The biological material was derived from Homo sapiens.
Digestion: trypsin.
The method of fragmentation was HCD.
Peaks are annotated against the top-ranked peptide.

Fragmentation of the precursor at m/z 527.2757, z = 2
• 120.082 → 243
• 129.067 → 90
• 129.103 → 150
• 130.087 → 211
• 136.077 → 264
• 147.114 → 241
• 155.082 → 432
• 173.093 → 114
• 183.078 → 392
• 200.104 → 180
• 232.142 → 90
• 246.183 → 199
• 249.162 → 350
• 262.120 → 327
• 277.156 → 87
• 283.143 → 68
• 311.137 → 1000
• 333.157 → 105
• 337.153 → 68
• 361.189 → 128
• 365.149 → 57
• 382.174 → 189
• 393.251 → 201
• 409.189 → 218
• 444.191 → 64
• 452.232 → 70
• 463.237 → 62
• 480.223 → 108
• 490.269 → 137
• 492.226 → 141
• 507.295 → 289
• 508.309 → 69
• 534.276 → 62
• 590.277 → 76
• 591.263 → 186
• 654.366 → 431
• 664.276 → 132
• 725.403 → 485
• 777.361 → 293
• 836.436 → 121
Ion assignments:
147.114: y1
246.183: y2
393.251: y3
507.295: y4
654.366: y5
725.403: y6
129.103: y1-H2O
130.087: y1-NH3
490.269: y4-NH3
836.436: y7-NH3
183.078: b2-H2O
311.137: b3-H2O
382.174: b4-H2O
173.093: a2
200.104: internal AQ
262.120: internal FN
333.157: internal AFN
361.189: internal NFV
409.189: internal FNF
120.082: F immonium
Peptide call: Q[+0.9840]AQAFNFVK
Probability: 75%
Other contenders: QAQ[+0.9840]AFNFVK [25%]
Positional isomers that this scan does not fully resolve.
Species: Homo sapiens